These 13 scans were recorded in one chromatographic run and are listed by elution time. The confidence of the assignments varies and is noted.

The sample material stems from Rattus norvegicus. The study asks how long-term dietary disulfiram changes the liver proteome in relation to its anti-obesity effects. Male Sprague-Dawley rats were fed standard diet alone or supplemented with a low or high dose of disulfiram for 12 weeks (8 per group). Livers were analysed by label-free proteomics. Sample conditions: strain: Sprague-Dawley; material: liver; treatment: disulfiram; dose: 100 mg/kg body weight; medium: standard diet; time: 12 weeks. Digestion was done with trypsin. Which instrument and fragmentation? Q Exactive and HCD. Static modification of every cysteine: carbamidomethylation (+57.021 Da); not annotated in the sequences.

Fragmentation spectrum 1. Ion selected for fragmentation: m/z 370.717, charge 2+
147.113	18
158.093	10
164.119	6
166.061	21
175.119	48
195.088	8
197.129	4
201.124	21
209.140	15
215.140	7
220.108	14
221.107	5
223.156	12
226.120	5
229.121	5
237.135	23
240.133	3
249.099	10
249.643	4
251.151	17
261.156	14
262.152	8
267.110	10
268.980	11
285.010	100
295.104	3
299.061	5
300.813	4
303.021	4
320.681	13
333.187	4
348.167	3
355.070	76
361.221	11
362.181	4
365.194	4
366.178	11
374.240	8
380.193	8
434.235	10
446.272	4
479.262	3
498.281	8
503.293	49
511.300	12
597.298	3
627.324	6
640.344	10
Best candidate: no peptide assigned

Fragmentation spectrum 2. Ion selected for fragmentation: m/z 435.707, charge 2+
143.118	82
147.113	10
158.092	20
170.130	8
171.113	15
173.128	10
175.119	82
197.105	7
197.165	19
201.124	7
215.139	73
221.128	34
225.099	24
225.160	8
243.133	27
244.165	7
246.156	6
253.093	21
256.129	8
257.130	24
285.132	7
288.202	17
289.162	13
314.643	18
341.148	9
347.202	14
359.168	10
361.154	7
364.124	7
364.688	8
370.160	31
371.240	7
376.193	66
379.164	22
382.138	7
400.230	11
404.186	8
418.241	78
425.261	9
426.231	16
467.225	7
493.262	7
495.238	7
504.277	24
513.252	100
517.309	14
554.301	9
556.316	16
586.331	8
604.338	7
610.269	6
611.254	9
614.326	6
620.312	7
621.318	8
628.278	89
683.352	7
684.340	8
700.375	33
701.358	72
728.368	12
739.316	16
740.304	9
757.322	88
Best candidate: no peptide assigned

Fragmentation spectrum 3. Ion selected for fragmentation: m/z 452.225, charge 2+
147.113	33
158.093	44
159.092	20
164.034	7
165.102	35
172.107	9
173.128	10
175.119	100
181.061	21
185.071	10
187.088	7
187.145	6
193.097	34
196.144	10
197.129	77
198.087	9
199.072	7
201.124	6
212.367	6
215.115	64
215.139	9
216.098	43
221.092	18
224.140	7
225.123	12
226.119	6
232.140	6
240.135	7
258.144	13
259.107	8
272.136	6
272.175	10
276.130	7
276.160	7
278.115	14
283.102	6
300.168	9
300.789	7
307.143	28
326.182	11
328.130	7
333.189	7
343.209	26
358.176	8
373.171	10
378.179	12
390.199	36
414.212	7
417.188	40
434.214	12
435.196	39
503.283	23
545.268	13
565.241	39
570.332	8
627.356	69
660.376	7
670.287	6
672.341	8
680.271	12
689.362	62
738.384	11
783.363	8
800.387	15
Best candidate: ASVDSAPEK, very weak, 35%
Marked peaks: {"147.11": "y1", "240.14": "b3-H2O", "258.14": "b3", "276.16": "y2", "373.17": "b4"}

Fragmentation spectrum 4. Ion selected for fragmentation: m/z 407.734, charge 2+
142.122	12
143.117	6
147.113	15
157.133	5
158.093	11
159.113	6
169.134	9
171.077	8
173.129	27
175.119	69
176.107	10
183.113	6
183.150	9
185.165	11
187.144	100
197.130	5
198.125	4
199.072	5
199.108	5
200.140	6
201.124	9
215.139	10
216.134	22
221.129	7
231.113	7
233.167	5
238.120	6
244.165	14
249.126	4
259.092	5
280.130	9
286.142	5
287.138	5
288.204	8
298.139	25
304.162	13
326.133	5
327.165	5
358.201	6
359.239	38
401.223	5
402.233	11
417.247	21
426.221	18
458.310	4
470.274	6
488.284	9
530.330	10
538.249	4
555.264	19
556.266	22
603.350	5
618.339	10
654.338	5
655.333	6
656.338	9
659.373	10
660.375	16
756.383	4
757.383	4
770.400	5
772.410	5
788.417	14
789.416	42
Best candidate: VPCAVLR, moderate, 70%
Marked peaks: {"158.09": "y1-NH3", "169.13": "a2", "175.12": "y1", "197.13": "b2", "288.20": "y2", "358.20": "y6²⁺", "458.31": "y4", "618.34": "y5"}
Likely co-fragmented peptide: TISKEEILER [z=3] - b2 215.14, y2 304.16, y3 417.25, y4 530.33, y5 659.37, y6 788.42

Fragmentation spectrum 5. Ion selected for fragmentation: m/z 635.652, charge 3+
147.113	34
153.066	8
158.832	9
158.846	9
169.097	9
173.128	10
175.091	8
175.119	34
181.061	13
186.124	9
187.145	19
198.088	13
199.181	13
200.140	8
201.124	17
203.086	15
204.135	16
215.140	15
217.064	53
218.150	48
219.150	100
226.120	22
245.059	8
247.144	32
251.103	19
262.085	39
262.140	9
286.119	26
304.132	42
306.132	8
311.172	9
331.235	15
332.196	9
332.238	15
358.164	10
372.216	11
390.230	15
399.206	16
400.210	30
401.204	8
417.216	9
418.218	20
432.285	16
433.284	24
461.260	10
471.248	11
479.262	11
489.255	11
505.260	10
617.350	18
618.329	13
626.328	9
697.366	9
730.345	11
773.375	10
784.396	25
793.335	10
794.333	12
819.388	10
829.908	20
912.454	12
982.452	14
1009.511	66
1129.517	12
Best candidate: unassigned
Seems to contain ions of: M[Oxidation]NPQSAFFQGK [z=2] - y1 147.11, y2 204.14, b2 262.09, y4 479.26, y5 626.33, y6 697.37, y7 784.40, y8 912.45, y9 1009.51

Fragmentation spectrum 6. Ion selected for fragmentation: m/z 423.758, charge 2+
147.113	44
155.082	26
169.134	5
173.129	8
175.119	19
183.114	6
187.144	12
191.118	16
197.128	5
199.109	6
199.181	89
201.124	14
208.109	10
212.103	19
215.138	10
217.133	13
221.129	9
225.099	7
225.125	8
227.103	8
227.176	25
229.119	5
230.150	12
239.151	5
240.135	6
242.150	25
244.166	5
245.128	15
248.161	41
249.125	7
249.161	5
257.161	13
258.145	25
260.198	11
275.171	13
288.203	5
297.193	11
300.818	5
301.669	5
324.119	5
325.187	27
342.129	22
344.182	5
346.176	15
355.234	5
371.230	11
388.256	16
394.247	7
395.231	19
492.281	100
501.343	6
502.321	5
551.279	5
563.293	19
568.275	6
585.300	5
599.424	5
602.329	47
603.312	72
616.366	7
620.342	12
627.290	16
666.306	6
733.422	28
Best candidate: ILQPFTK, strong, 95%
Marked peaks: {"147.11": "y1", "199.18": "a2", "217.13": "internal PF-CO", "221.13": "internal FT-CO", "227.18": "b2", "230.15": "y2-H2O", "242.15": "internal LQ", "245.13": "internal PF", "248.16": "y2", "249.13": "internal FT", "301.67": "y5-H2O²⁺", "346.18": "internal PFT", "355.23": "b3", "395.23": "y3", "492.28": "y4", "602.33": "y5-H2O", "603.31": "y5-NH3", "620.34": "y5", "733.42": "y6"}

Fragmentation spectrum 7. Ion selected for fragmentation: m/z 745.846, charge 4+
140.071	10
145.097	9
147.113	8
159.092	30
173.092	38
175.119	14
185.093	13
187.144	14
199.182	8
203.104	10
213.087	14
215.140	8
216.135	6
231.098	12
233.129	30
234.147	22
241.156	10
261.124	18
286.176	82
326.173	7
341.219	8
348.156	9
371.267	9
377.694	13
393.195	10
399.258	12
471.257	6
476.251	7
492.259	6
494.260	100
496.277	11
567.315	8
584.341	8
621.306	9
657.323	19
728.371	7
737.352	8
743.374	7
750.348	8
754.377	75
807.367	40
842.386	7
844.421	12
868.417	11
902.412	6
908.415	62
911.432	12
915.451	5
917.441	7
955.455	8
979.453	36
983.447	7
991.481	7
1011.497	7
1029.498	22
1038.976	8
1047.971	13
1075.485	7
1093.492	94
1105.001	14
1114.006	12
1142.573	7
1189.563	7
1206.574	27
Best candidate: ETILNDREEEHRESTWSNPYPYSK, strong, 90%
Marked peaks: {"147.11": "y1", "159.09": "imm(W)", "203.10": "a2", "213.09": "b2-H2O", "216.14": "y2-H2O", "231.10": "b2", "234.15": "y2", "326.17": "b3-H2O", "341.22": "internal ILN", "348.16": "internal PYS", "377.69": "y6²⁺", "476.25": "y4-H2O", "494.26": "y4", "657.32": "y5", "737.35": "y6-NH3", "754.38": "y6", "868.42": "y7", "911.43": "b15-H2O²⁺", "917.44": "y22³⁺", "955.46": "y8", "1047.97": "b17-H2O²⁺", "1105.00": "b18-H2O²⁺", "1114.01": "b18²⁺"}
Likely co-fragmented peptide: TALINATGEEVAM[Oxidation]R [z=2] - b2 173.09, y1 175.12, b3 286.18, y3 393.20, b4 399.26, y4 492.26, b6 584.34, y5 621.31, y6 750.35, y7 807.37, y8 908.42, y9 979.45, y10 1093.49, y11 1206.57

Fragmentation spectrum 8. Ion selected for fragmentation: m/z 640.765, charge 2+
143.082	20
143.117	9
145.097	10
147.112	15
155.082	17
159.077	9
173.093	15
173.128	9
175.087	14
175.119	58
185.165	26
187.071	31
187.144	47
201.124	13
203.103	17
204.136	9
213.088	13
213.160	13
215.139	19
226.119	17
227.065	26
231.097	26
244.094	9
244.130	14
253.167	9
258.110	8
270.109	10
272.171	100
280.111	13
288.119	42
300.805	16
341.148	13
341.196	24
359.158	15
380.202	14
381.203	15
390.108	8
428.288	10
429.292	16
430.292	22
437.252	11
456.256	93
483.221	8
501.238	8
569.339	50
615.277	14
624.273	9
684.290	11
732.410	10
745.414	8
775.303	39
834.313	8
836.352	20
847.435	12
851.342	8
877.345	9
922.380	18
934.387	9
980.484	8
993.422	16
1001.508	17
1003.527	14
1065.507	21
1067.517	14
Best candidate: unidentified

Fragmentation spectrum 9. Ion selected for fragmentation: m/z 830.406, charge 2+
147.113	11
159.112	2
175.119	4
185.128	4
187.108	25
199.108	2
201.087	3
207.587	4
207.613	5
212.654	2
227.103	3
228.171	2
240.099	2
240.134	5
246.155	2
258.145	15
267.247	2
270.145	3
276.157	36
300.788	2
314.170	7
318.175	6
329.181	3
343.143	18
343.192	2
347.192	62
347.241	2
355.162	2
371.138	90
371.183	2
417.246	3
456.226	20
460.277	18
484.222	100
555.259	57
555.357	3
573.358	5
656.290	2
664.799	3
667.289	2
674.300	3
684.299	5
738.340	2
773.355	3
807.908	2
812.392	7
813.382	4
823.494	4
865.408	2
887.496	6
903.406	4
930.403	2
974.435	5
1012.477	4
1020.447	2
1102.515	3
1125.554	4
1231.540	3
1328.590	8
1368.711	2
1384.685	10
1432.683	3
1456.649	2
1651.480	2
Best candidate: not identified

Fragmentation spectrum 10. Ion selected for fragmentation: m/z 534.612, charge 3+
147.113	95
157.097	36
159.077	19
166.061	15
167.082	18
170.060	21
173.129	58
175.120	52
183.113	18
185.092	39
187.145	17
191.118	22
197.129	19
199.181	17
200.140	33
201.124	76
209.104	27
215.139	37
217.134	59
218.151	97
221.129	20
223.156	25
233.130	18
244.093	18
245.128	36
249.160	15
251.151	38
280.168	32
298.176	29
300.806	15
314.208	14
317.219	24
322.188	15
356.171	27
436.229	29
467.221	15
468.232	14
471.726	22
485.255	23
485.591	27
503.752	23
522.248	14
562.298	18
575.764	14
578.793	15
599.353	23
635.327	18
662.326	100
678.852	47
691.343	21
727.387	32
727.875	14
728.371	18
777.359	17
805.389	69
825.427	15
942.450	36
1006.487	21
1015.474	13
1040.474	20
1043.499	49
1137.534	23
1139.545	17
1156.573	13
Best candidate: FPSLLTHNENMVAK picked at isotope +1, strong, 90%
Marked peaks: {"147.11": "y1", "157.10": "internal PS-CO", "167.08": "internal PS-H2O", "185.09": "internal PS", "187.15": "internal LT-CO", "197.13": "internal LT-H2O", "200.14": "y2-H2O", "201.12": "y2-NH3", "215.14": "internal LT", "217.13": "a2", "218.15": "y2", "244.09": "internal NE", "245.13": "b2", "280.17": "internal PSL-H2O", "298.18": "internal PSL", "314.21": "internal SLL", "317.22": "y3", "471.73": "y8²⁺", "485.26": "y13³⁺", "485.59": "y13³⁺ M+1", "522.25": "y9²⁺", "562.30": "y5", "578.79": "y10²⁺", "635.33": "y11²⁺", "678.85": "y12²⁺", "691.34": "y6", "727.39": "y13²⁺", "805.39": "y7", "942.45": "y8", "1043.50": "y9", "1139.55": "y10-NH3", "1156.57": "y10"}

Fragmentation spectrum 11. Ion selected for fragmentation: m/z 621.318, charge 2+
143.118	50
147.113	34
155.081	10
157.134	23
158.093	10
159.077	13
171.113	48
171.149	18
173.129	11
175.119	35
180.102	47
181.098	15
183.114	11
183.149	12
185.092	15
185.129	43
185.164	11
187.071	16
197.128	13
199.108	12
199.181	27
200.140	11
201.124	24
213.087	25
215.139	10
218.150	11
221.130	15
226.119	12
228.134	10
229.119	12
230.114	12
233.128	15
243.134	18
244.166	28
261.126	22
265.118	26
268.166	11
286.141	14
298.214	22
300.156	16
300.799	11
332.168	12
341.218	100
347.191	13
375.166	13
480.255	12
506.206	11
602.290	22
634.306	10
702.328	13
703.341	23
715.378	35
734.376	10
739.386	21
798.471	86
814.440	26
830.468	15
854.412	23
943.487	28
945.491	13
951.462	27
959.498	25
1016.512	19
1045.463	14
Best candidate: no reliable match

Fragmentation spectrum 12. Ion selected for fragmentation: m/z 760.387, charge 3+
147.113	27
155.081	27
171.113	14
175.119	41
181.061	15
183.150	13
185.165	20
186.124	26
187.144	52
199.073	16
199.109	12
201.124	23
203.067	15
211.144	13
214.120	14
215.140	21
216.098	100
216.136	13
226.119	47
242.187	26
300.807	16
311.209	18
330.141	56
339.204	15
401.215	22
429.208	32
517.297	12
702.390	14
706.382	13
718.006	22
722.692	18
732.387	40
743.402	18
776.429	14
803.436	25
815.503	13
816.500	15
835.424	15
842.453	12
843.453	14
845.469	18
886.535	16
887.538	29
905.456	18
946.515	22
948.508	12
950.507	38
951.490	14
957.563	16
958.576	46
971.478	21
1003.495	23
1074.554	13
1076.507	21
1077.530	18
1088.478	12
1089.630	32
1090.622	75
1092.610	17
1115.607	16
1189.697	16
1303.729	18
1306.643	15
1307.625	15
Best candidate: no reliable match

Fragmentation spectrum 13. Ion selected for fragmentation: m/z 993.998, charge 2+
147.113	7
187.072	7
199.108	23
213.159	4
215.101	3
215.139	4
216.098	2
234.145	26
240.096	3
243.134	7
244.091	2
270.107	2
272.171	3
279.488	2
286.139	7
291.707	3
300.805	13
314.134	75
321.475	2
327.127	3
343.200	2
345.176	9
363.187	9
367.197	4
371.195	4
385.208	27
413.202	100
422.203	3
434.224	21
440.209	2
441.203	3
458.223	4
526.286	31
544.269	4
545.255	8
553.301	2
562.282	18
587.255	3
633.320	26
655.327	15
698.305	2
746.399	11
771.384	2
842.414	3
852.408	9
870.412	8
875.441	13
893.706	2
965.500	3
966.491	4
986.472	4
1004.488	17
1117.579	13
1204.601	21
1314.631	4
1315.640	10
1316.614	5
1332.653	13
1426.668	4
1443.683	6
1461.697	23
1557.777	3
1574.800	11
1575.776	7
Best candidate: unknown